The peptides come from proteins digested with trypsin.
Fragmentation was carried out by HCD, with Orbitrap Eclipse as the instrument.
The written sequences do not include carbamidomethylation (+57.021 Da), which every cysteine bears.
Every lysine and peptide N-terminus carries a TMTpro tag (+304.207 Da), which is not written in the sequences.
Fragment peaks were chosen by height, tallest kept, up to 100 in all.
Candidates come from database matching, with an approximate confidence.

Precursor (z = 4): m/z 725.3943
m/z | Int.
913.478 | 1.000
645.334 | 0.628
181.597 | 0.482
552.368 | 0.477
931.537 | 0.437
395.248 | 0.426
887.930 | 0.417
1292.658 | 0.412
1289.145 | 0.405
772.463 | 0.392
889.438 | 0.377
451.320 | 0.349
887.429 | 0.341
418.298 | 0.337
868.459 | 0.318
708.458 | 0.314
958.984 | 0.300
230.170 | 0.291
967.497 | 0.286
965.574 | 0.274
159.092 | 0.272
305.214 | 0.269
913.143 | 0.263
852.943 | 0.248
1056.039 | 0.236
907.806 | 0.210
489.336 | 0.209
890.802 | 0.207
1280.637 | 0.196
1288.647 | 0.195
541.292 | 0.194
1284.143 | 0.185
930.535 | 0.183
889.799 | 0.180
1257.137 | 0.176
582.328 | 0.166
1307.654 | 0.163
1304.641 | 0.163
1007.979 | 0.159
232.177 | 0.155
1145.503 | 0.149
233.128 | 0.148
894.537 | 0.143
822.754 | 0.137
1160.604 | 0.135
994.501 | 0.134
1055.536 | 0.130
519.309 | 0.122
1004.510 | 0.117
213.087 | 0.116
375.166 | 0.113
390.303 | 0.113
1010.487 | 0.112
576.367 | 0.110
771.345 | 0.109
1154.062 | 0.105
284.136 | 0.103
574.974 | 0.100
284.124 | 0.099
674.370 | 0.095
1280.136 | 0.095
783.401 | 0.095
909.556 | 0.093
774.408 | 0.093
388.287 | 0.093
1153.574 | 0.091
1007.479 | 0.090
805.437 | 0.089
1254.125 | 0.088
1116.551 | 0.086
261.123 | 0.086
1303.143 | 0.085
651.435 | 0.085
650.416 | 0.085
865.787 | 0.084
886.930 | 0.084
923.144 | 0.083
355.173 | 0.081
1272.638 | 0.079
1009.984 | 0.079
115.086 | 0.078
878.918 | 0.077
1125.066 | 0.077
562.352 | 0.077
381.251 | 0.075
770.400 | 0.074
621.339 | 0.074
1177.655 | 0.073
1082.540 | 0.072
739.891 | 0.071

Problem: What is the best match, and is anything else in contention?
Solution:
1. IASGRPYNPSMSRPDAWGVTK	99%

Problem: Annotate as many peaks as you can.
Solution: immonium W at 159.092, internal PDA at 284.124, whole tag at 305.214, internal PYN at 375.166, a1 at 390.303, b5++ at 395.248, b1 at 418.298, y1 at 451.320, b2 at 489.336, y2 at 552.368, b3 at 576.367, b8++ at 582.328, b15+++ at 645.334, y3 at 651.435, b10++ at 674.370, y4 at 708.458, b11++ at 739.891, b5-NH3 at 772.463, b12-H2O++ at 774.408, b12++ at 783.401, b13-NH3++ at 852.943, y13++ at 868.459, y5 at 894.537, b15-NH3++ at 958.984, y6 at 965.574, b15++ at 967.497, b16-NH3++ at 994.501, y16++ at 1055.536, y16++ isotope at 1056.039, y17-NH3++ at 1125.066, y8 at 1177.655

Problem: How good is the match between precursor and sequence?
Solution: Against the calculated m/z of 725.3940, the error is +0.5 ppm.